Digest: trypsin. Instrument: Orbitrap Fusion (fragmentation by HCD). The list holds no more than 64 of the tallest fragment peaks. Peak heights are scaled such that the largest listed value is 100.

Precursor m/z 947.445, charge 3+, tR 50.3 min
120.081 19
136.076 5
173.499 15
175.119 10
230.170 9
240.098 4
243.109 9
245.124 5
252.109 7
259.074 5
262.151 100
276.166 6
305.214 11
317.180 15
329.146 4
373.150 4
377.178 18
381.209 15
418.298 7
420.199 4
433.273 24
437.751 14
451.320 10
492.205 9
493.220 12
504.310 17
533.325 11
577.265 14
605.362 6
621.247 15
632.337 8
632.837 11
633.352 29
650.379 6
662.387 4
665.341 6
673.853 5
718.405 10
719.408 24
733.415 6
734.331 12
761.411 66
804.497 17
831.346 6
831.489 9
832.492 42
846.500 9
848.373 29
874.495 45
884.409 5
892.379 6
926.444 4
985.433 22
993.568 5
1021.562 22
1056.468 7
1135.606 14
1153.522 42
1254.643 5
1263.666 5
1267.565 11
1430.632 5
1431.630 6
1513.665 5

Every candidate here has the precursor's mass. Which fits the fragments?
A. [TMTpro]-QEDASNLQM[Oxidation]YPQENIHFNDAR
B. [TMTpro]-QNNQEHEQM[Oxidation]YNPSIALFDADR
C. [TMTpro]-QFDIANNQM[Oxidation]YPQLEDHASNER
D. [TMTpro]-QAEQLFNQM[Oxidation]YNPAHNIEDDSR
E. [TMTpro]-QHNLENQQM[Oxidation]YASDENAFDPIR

Choice D, [TMTpro]-QAEQLFNQM[Oxidation]YNPAHNIEDDSR. Looking at matched b and y ions, we get 2 for A, 2 for B, 2 for C, 22 for D and 2 for E.

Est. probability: 99%
Matched peaks: {"imm(F)": 120.081, "imm(Y)": 136.076, "y1": 175.119, "internal-NQ": 243.109, "y2-NH3": 245.124, "internal-HN": 252.109, "y2": 262.151, "intact tag": 305.214, "internal-AEQ": 329.146, "y3": 377.178, "internal-NPAH": 420.199, "b1": 433.273, "y4": 492.205, "y8++": 493.220, "b2": 504.310, "y10++": 577.265, "a3": 605.362, "y5": 621.247, "b3": 633.352, "a4": 733.415, "y6": 734.331, "b4": 761.411, "y7-NH3": 831.346, "a5": 846.500, "y7": 848.373, "b5": 874.495, "y8": 985.433, "a6": 993.568, "b6": 1021.562, "y9": 1056.468, "b7": 1135.606, "y10": 1153.522, "b8": 1263.666, "y11": 1267.565, "y12": 1430.632, "y12 isotope": 1431.630, "y13-CH4SO": 1513.665}